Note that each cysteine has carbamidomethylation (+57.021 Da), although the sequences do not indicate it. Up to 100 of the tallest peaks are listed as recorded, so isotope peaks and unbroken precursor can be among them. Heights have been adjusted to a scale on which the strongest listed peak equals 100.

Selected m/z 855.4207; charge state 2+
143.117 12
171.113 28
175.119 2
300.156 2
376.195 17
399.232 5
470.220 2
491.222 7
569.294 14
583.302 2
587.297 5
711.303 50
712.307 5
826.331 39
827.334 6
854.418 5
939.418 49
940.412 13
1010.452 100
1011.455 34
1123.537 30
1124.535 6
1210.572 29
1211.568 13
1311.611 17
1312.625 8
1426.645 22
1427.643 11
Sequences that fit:
#1 VALDTSIALDGYDSNR 99%
PTMs: none
Formula: C72H116N20O28
Intensity explained: 95%
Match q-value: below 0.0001
Source protein: Sulfate adenylyltransferase subunit 1 (cysNC, Q88NA8)
Location: 396-411
What each peak is: a2 at 143.117; b2 at 171.113; y1 at 175.119; internal ALD at 300.156; y3 at 376.195; y4 at 491.222; b6-18 at 569.294; b6 at 587.297; y6 at 711.303; y6 isotope at 712.307; y7 at 826.331; y7 isotope at 827.334; y8 at 939.418; y9 at 1010.452; y9 isotope at 1011.455; y10 at 1123.537; y10 isotope at 1124.535; y11 at 1210.572; y11 isotope at 1211.568; y12 at 1311.611; y12 isotope at 1312.625; y13 at 1426.645; y13 isotope at 1427.643

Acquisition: Sample species: Pseudomonas putida KT2440. Recorded for this sample: strain: PaW85 (KT2440 isogenic); material: whole cells; genotype: rluA deletion; medium: M9 glucose + casamino acids; time: mid-log phase. The protease used was trypsin. The instrument was LTQ Orbitrap XL.